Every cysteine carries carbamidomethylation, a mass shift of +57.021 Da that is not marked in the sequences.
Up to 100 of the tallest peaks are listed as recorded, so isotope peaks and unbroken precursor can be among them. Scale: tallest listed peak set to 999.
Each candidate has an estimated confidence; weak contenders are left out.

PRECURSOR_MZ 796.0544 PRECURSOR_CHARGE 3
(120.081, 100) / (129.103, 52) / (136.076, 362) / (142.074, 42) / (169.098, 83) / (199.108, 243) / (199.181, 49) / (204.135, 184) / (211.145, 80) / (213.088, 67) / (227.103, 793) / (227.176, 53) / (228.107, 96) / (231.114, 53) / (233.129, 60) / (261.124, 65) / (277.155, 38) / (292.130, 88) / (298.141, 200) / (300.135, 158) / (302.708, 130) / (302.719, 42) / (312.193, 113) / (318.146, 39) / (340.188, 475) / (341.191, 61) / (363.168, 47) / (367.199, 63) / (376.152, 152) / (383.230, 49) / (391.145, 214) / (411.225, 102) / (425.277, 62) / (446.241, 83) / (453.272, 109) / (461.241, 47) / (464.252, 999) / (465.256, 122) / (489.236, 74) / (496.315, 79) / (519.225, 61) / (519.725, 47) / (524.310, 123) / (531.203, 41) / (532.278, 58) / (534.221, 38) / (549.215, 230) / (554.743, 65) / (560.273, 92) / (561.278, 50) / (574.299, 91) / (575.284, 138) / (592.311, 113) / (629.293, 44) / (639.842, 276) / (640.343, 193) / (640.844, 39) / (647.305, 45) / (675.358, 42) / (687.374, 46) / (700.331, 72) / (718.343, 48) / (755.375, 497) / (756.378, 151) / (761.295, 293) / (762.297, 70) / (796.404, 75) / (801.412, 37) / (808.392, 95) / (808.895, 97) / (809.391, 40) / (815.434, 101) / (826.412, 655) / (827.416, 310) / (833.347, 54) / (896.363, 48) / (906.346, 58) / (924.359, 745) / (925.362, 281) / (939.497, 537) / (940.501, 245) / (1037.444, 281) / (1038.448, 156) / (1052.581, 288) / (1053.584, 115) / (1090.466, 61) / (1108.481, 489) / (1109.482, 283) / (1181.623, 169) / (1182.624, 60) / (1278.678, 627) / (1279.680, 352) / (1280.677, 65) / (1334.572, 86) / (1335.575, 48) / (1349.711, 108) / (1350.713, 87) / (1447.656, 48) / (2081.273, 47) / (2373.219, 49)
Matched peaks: {"464.25": "y4+", "227.10": "internal PE", "924.36": "b8+", "826.41": "y7+", "1278.68": "y11+", "939.50": "y8+", "755.38": "y6+", "1108.48": "b10+", "340.19": "internal PEI", "136.08": "Y immonium", "1279.68": "y11+ M+1", "827.42": "y7+ M+1", "761.30": "b7+", "1052.58": "y9+", "1109.48": "b10+ M+1", "925.36": "b8+ M+1", "1037.44": "b9+", "639.84": "y11++", "940.50": "y8+ M+1", "199.11": "internal TP", "549.22": "b5+", "391.15": "b3+", "298.14": "internal APE", "640.34": "y11++ M+1", "204.14": "y2+", "1181.62": "y10+", "1038.45": "b9+ M+1", "376.15": "internal PDY", "756.38": "y6+ M+1", "575.28": "y5-NH3+", "524.31": "internal PEIIA", "465.26": "y4+ M+1", "1053.58": "y9+ M+1", "592.31": "y5+", "453.27": "internal PEII", "1349.71": "y12+", "411.23": "internal IAPE", "120.08": "F immonium", "228.11": "internal PE M+1", "560.27": "internal PDYIA", "292.13": "internal YQ", "1350.71": "y12+ M+1", "1334.57": "b12+", "169.10": "internal AP", "446.24": "y4-H2O+", "489.24": "internal PDYI", "762.30": "b7+ M+1", "213.09": "internal PD", "1280.68": "y11+ M+2", "261.12": "internal PY", "367.20": "y3+", "341.19": "internal PEI M+1", "1090.47": "b10-H2O+", "1182.62": "y10+ M+1", "233.13": "internal PY-CO", "906.35": "b8-H2O+", "227.18": "internal II", "231.11": "b2+", "129.10": "y1-H2O+", "561.28": "internal PDYIA M+1", "199.18": "internal II-CO", "1447.66": "b13+", "1335.58": "b12+ M+1", "896.36": "a8+", "363.17": "internal AYQ", "687.37": "internal PEIIAY", "675.36": "y12++", "531.20": "b5-H2O+", "318.15": "internal PYG", "640.84": "y11++ M+2", "277.16": "internal YI"}
Proposed sequence: T[-18.0106]FCGTPDYIAPEIIAYQPYGK, highly likely, 85%
Modified residues: dehydration on T1; Matched intensity: 87%; Observed mass: 2385.141 Da

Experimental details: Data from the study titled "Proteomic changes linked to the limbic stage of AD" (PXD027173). The sample material stems from Homo sapiens. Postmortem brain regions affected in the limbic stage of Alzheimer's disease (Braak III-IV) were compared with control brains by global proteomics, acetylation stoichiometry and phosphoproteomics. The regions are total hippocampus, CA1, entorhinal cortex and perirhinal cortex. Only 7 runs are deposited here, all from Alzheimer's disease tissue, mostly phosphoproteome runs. Conditions of this sample: material: brain tissue, perirhinal cortex; clinical group: Alzheimer's disease (Braak stage III-IV); extract: Fe(III)-IMAC phosphopeptide enrichment. Proteins were digested with trypsin. The instrument in this experiment was Q Exactive HF; ions were fragmented by HCD.